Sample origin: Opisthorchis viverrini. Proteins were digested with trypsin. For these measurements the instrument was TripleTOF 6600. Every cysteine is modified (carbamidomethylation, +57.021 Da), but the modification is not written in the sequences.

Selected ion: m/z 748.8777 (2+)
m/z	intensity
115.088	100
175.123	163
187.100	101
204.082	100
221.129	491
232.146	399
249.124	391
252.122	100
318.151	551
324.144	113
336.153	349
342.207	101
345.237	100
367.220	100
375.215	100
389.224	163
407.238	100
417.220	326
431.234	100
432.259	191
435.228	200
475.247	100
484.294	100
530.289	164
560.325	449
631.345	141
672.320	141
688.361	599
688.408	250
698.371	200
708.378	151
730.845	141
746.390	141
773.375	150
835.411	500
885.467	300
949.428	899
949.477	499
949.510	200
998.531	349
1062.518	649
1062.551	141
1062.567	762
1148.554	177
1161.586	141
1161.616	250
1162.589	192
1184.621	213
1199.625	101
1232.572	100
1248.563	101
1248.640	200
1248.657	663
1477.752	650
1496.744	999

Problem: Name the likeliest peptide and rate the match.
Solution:
1. TFSVLNM(+15.99)GAQSLGR (prob. 99%)

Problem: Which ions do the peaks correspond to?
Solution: 688.361 (y7); 318.151 (b3-H2O); 835.411 (y8); 221.129 (a2); 560.325 (y5); 249.124 (b2); 336.153 (b3); 417.220 (b4-H2O); 1161.616 (y11); 435.228 (b4); 1248.640 (y12); 432.259 (y4); 530.289 (b5-H2O); 631.345 (y6); 1062.551 (y10)

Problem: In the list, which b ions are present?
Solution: b2, b3 and b4.

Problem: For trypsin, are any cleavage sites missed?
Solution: None.

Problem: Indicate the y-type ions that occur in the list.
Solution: y4, y5, y6, y7, y8, y10, y11 and y12.